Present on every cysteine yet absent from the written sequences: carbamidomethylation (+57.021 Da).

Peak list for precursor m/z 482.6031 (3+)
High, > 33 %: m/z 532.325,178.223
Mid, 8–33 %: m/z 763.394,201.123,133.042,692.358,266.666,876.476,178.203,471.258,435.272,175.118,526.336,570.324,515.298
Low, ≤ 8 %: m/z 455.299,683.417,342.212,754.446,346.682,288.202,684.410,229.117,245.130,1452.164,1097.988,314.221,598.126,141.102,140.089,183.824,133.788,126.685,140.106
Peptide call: DLK(gg)VLACPFLR
Reliability: almost certain, 99%
Monoisotopic mass: 1444.7861 Da
Intensity explained: 76%
Bonds covered: 9 of 10
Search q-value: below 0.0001
From protein: Intermembrane lipid transfer protein VPS13C (VPS13C, Q709C8)
Position in protein: 2153-2163
Organism: Homo sapiens
Explained peaks:
* 532.325 = y4
* 763.394 = y6
* 201.123 = a2
* 133.042 = imm(C(cam))
* 692.358 = y5
* 266.666 = y4 2+
* 876.476 = y7
* 471.258 = b3
* 435.272 = y3
* 175.118 = y1
* 526.336 = internal-K(gg)VLA
* 570.324 = b4
* 515.298 = y4-NH3
* 455.299 = internal-LK(gg)V
* 683.417 = b5
* 342.212 = b5 2+
* 754.446 = b6
* 346.682 = y5 2+
* 288.202 = y2
* 229.117 = b2
* 245.130 = internal-PF

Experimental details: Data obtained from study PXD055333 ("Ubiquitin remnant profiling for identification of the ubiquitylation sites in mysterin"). The origin of the sample is Homo sapiens. Sample details: strain: HEK293T; material: cells; genotype: mysterin wild type overexpression; extract: K-ε-GG ubiquitin remnant peptide enrichment. Digested with trypsin. Fragmentation: HCD; instrument: Orbitrap Fusion Lumos.